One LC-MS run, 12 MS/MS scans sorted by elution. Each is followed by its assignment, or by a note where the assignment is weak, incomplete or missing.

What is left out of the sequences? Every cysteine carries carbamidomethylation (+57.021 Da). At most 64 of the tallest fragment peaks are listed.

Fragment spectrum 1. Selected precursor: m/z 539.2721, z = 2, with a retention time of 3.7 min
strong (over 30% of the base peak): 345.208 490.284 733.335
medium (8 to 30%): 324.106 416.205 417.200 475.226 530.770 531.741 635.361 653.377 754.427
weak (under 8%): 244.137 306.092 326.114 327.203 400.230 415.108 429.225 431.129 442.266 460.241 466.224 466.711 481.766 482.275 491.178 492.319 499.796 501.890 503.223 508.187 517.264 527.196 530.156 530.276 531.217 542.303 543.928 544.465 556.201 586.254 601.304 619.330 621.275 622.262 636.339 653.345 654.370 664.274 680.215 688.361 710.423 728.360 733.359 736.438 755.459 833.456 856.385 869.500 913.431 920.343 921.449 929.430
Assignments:
345.208: y3 +PTK
921.449: y8
324.106: b2 +RS(ph)
508.187: b4 +PS
733.335: b6 +PK
466.224: b8 2+ +PT
327.203: y3-H2O
736.438: y7-H2O
306.092: b2-H2O
635.361: b6-H3PO4
833.456: b8-H3PO4
913.431: b8-H2O
490.284: precursor-H3PO4 2+
530.276: precursor-H2O 2+
530.770: precursor-NH3 2+
Interpretation: RS(ph)PSPKPTK (tentative); else RSPS(ph)PKPTK (speculative)
The site of the modification is ambiguous.

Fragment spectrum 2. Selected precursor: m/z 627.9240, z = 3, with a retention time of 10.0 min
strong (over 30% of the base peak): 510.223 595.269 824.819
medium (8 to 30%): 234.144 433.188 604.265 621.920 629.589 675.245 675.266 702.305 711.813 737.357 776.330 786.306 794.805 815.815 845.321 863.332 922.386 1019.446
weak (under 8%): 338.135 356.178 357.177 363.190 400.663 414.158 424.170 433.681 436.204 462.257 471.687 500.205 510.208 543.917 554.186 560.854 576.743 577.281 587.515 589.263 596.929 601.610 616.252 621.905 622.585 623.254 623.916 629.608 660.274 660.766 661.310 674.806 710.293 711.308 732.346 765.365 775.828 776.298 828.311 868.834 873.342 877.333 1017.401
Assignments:
234.144: y2 +SK
436.204: y4 +SD
702.305: y6 +HE
433.188: y7 2+ +Y
922.386: y8 +G
1019.446: y9 +P
510.223: y9 2+
604.265: y11 2+ +TS
711.308: y13 2+ +VD
794.805: y14 2+ +S(ph)
675.266: b5
338.135: b5 2+
776.298: b6 +T
863.332: b7 +S
1017.401: b9 +PG
824.819: b14 2+
786.306: y14-NH3 2+
363.190: b3-H3PO4
462.257: b4-H3PO4
577.281: b5-H3PO4
765.365: b7-H3PO4
845.321: b7-H2O
471.687: b8-H2O 2+
500.205: b9-H2O 2+
674.806: b12-H3PO4 2+
775.828: b14-H3PO4 2+
815.815: b14-H2O 2+
595.269: precursor-H3PO4 3+
621.920: precursor-H2O 3+
711.813: y13 2+ iso1
Interpretation: RHS(ph)VDTSPGYHESDSK (firm)

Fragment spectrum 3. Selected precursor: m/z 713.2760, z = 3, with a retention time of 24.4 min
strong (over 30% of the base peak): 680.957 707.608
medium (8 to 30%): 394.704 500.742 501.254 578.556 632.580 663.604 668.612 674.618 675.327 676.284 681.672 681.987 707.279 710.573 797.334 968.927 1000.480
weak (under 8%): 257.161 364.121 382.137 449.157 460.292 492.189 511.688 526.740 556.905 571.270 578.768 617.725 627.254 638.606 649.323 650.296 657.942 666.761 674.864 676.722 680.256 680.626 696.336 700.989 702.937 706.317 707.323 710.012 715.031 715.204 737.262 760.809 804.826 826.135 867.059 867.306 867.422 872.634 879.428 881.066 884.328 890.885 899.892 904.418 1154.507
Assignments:
394.704: y6 2+
1000.480: y8 +PD
500.742: y8 2+
760.809: y12 2+
632.580: y15 3+ +CSQ
884.328: b7
578.768: y10-H3PO4 2+
867.306: b7-NH3
680.626: precursor-H3PO4 3+
707.279: precursor-H2O 3+
707.608: precursor-NH3 3+
Interpretation: QNCSQHESS(ph)PDISHFER (fair); else QNCSQHES(ph)SPDISHFER (speculative)
The site of the modification is ambiguous.

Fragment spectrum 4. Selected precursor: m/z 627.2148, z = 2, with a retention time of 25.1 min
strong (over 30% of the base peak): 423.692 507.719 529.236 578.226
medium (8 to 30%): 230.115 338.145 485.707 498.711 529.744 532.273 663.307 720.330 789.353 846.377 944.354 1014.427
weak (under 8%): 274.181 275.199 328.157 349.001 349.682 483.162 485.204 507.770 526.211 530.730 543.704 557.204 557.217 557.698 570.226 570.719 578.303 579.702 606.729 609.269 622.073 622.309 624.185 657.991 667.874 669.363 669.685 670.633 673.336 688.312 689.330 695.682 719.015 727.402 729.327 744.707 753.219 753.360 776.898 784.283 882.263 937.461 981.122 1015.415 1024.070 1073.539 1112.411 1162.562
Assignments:
532.273: y4
663.307: y5 +M
720.330: y6 +G
944.354: y8 +GS(ph)
789.353: y7-H3PO4
846.377: y8-H3PO4
423.692: y8-H3PO4 2+
624.185: b7-H3PO4
753.219: b8-H3PO4
882.263: b9-H3PO4
578.226: precursor-H3PO4 2+
Interpretation: AS(ph)AGS(ph)GMEEVR (firm)

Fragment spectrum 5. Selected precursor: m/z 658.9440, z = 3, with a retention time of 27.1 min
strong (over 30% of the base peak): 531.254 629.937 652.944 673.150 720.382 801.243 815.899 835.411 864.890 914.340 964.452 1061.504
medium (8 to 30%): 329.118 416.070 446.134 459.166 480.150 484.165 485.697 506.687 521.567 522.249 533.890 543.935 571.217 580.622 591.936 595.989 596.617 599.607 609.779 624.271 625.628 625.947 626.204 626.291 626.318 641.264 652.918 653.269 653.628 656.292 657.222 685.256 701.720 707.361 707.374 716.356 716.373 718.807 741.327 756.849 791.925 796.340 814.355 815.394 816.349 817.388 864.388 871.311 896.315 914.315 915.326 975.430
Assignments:
720.382: y7
835.411: y8 +D
964.452: y9 +E
1061.504: y10 +P
531.254: y10 2+
716.373: y13 2+ +EKI
864.388: y15 2+ +S(ph)E
629.937: y16 3+ +C
673.150: b5
801.243: b6 +K
522.249: y10-H2O 2+
707.361: y13-H2O 2+
815.394: y15-H3PO4 2+
446.134: b4-H3PO4
816.349: b7-H3PO4
896.315: b7-H2O
626.291: precursor-H3PO4 3+
652.944: precursor-H2O 3+
653.269: precursor-NH3 3+
Interpretation: SCS(ph)EEKIPEDGSLNTTK (good)

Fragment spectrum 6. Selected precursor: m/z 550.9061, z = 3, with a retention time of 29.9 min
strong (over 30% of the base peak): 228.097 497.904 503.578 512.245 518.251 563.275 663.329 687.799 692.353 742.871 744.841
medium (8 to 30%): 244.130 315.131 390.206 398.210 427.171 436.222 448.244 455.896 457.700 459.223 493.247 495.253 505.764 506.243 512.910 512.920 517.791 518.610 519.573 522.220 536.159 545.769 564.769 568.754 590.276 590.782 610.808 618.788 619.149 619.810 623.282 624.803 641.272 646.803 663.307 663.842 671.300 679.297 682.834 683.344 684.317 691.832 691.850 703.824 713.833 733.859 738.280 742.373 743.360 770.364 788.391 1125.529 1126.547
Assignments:
398.210: y3 +HNK
505.764: y8 2+
1125.529: y9 +D
563.275: y9 2+
619.810: y10 2+ +I
663.329: y11 2+ +S
691.850: y12 2+ +G
742.373: y13 2+ +T
244.130: y2-NH3
610.808: y10-H2O 2+
682.834: y12-H2O 2+
683.344: y12-NH3 2+
733.859: y13-NH3 2+
228.097: b3-H3PO4
315.131: b4-H3PO4
671.300: b7-H3PO4
646.803: b12-H3PO4 2+
703.824: b13-H3PO4 2+
518.251: precursor-H3PO4 3+
742.871: y13 2+ iso1
Interpretation: S(ph)TGSIDQLSHFHNK (good)

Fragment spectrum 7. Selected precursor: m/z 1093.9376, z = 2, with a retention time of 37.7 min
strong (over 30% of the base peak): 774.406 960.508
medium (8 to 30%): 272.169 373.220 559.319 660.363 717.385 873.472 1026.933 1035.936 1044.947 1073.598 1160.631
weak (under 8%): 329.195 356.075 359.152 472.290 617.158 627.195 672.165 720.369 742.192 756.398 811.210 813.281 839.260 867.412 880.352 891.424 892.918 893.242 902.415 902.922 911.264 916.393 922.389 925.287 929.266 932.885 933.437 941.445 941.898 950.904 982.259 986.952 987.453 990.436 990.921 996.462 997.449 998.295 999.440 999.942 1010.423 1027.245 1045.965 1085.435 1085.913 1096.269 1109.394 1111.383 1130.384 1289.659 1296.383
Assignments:
272.169: y2 +PR
373.220: y3 +T
472.290: y4 +V
559.319: y5 +S
660.363: y6 +T
717.385: y7 +G
774.406: y8 +G
873.472: y9 +V
960.508: y10 +S
1073.598: y11 +L
1160.631: y12 +S
1289.659: y13 +E
916.393: y17 2+
617.158: b5
1027.245: b8 +S(ph)NE
756.398: y8-H2O
867.412: y17-H3PO4 2+
950.904: y18-H3PO4 2+
359.152: b4-H3PO4
929.266: b8-H3PO4
1096.269: b9-H2O
1296.383: b11-H2O
1044.947: precursor-H3PO4 2+
1085.435: precursor-NH3 2+
Interpretation: TSS(ph)TCS(ph)NESLSVGGTSVTPR (fair); else TSST(ph)CS(ph)NESLSVGGTSVTPR (speculative); else TS(ph)STCS(ph)NESLSVGGTSVTPR (speculative); else T(ph)SSTCS(ph)NESLSVGGTSVTPR (speculative)
The site of the modification is ambiguous.

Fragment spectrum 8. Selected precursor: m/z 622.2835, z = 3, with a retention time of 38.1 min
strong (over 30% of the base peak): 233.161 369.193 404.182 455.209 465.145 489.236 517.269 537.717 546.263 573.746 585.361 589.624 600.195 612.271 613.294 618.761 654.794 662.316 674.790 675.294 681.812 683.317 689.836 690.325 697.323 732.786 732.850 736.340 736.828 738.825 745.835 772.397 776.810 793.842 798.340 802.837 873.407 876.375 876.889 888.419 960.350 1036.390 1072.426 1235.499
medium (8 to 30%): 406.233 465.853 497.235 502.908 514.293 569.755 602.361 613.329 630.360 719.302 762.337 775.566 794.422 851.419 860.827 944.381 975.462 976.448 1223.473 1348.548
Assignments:
1072.426: y9
1235.499: y10 +Y
674.790: y11 2+ +I
738.825: y12 2+ +Q
802.837: y13 2+ +Q
876.375: y14 2+ +F
517.269: b4
630.360: b5 +I
514.293: y4-NH3
772.397: y7-H3PO4
689.836: y12-H3PO4 2+
793.842: y13-H2O 2+
613.329: b5-NH3
233.161: a2
602.361: a5
589.624: precursor-H3PO4 3+
675.294: y11 2+ iso1
Interpretation: LFQQIYSDGS(ph)DEVKR (good)

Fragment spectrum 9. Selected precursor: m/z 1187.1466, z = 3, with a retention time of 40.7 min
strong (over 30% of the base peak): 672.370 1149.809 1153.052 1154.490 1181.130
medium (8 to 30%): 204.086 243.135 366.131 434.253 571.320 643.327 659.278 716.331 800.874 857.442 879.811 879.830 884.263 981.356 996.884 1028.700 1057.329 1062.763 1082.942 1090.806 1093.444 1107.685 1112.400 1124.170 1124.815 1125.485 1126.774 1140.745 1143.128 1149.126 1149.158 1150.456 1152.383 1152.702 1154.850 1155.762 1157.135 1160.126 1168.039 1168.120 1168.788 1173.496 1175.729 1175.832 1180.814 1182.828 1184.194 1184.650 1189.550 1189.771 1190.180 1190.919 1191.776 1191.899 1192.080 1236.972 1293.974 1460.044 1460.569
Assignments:
434.253: y4
571.320: y5 +H
672.370: y6 +T
659.278: y12 2+
1150.456: b20 2+
1293.974: b23 2+ +GDD
996.884: y18-NH3 2+
1154.490: precursor-H3PO4 3+
1181.130: precursor-H2O 3+
Interpretation: IALES(ph)EGRPEEQMESDNCSGGDDDWTHLSSK (speculative); else IALESEGRPEEQMESDNCS(ph)GGDDDWTHLSSK (speculative); else IALESEGRPEEQMES(ph)DNCSGGDDDWTHLSSK (speculative)
The site of the modification is ambiguous.

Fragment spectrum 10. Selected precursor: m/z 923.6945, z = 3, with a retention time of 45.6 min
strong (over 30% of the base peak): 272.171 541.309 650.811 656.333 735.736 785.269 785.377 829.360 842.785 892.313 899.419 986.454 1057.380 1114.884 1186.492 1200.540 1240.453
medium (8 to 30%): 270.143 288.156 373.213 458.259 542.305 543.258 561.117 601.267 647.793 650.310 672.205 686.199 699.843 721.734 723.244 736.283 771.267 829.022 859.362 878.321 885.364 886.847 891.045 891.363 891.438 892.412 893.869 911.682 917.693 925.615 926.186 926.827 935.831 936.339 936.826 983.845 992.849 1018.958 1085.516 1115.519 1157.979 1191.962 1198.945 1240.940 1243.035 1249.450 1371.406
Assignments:
272.171: y2 +PR
373.213: y3 +T
541.309: y5 +PA
656.333: y6 +D
785.377: y7 +E
899.419: y8 +N
986.454: y9 +S
1085.516: y10 +V
543.258: y10 2+
1200.540: y11 +D
650.310: y12 2+ +V
699.843: y13 2+ +V
1018.958: y18 2+
561.117: b4
1371.406: b11
686.199: b11 2+
735.736: b12 2+ +V
785.269: b13 2+ +V
842.785: b14 2+ +D
892.313: b15 2+ +V
935.831: b16 2+ +S
992.849: b17 2+ +N
1057.380: b18 2+ +E
1114.884: b19 2+ +D
1198.945: b21 2+ +PA
1249.450: b22 2+ +T
736.283: b13-H3PO4 2+
886.847: b16-H3PO4 2+
926.827: b16-H2O 2+
983.845: b17-H2O 2+
1240.453: b22-H2O 2+
1240.940: b22-NH3 2+
891.045: precursor-H3PO4 3+
917.693: precursor-H2O 3+
270.143: int. PAT
936.339: b16 2+ iso1
Interpretation: Y(ph)DSDGDKS(ph)DDLVVDVSNEDPATPR (good)

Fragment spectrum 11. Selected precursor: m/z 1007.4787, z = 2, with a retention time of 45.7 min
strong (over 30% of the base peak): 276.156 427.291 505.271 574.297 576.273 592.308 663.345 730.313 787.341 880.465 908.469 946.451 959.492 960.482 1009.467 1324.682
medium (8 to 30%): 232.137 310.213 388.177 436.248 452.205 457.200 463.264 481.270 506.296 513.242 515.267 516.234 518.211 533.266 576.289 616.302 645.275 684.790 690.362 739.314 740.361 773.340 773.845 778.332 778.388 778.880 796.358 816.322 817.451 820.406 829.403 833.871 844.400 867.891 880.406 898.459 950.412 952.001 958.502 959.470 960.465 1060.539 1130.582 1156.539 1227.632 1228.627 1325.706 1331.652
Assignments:
820.406: y7
1130.582: y10 +PVN
1227.632: y11 +P
1324.682: y12 +P
880.465: y16 2+
787.341: b7
592.308: b6-H3PO4
958.502: precursor-H3PO4 2+
1228.627: y11 iso1
Interpretation: S(ph)SPPLQPPPVNSLTTENR (fair); else SS(ph)PPLQPPPVNSLTTENR (speculative)
The site of the modification is ambiguous.

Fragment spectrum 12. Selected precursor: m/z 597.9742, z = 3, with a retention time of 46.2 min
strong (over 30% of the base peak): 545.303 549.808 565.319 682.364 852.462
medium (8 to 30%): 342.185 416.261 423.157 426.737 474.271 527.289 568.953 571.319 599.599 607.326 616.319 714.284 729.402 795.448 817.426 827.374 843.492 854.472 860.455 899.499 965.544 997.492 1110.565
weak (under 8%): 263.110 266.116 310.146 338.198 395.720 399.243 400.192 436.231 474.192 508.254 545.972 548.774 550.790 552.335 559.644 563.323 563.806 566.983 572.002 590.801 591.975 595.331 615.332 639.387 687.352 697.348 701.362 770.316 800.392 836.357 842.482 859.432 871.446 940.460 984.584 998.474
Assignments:
416.261: y3 +QLR
545.303: y4 +E
682.364: y5 +H
795.448: y6 +L
852.462: y7 +G
426.737: y7 2+
965.544: y8 +L
687.352: y11 2+ +S(ph)QL
714.284: b5
827.374: b6 +L
940.460: b7 +L
997.492: b8 +G
1110.565: b9 +L
399.243: y3-NH3
527.289: y4-H2O
474.271: y8-H2O 2+
595.331: y10-NH3 2+
616.319: b5-H3PO4
729.402: b6-H3PO4
842.482: b7-H3PO4
899.499: b8-H3PO4
800.392: b13-H2O 2+
565.319: precursor-H3PO4 3+
591.975: precursor-H2O 3+
Interpretation: VRYS(ph)QLLGLHEQLR (firm)

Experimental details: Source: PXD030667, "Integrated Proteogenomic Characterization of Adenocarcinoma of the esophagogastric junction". Material from Homo sapiens was analysed. Tissue ground in liquid nitrogen, Triton X-100 lysis, TCA precipitation, trypsin digestion; IMAC phosphopeptide enrichment for phosphoproteome; nanoElute nanoLC on 25 cm C18 column, timsTOF Pro in PASEF mode. Cleavage enzyme: trypsin.